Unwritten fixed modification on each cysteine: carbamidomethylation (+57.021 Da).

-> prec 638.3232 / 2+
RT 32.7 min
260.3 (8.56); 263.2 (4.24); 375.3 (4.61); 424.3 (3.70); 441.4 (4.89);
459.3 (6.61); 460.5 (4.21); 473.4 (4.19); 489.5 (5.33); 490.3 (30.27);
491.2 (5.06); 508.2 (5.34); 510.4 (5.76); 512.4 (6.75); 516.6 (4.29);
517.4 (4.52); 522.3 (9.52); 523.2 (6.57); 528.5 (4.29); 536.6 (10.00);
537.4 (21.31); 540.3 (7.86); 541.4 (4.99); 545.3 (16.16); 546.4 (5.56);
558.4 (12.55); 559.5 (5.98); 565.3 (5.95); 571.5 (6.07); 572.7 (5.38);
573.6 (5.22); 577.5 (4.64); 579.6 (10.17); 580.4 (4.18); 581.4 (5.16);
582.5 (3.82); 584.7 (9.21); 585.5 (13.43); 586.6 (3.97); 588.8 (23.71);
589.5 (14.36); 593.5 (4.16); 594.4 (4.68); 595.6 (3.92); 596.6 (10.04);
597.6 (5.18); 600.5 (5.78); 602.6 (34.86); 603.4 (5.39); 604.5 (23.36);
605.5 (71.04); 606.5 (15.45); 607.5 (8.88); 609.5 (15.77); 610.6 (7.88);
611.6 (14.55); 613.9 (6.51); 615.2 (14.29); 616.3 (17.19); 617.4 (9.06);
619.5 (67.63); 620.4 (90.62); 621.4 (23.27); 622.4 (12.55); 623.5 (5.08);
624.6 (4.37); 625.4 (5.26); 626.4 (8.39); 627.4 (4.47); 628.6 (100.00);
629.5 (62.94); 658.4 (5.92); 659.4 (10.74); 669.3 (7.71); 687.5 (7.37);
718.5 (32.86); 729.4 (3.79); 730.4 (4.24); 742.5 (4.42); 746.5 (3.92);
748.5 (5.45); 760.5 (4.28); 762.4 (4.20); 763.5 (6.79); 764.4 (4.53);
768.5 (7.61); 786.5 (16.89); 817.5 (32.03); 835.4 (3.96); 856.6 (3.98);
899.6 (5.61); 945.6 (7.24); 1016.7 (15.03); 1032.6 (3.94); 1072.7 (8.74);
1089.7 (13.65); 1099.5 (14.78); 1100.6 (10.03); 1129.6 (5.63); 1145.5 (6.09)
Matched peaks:
260.3  y2
375.3  y3
490.3  y4
589.5  y5
718.5  y6
817.5  y7
945.6  y8
1032.6  y9
1089.7  y10
545.3  y10++
459.3  b5
558.4  b6
687.5  b7
786.5  b8
1016.7  b10
1129.6  b11
1072.7  y10-NH3
540.3  b6-H2O
669.3  b7-H2O
768.5  b8-H2O
659.4  a7
491.2  y4 isotope
559.5  b6 isotope
Proposed peptides:
#1 VSGSQVEVN[+0.9840]DIK (confident, 98%)
PTMs: deamidation on N9
Monoisotopic mass: 1274.6354 Da
Share of listed intensity explained: 22%
Bonds covered: 10 of 11
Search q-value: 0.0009
Precursor neutral mass: 1274.632 Da
Stretches of unproven order: V1-S2

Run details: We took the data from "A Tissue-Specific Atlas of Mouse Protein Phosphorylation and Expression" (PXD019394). Species of origin: Mus musculus. Experimental condition: run type: fraction series; material: brain; extract: whole proteome, in-gel tryptic digest; fraction: 4. Proteolysis was carried out with trypsin. Fragment spectra were generated by CID and measured on LTQ Orbitrap. Fragment masses are of low resolution, good to about 0.5 m/z.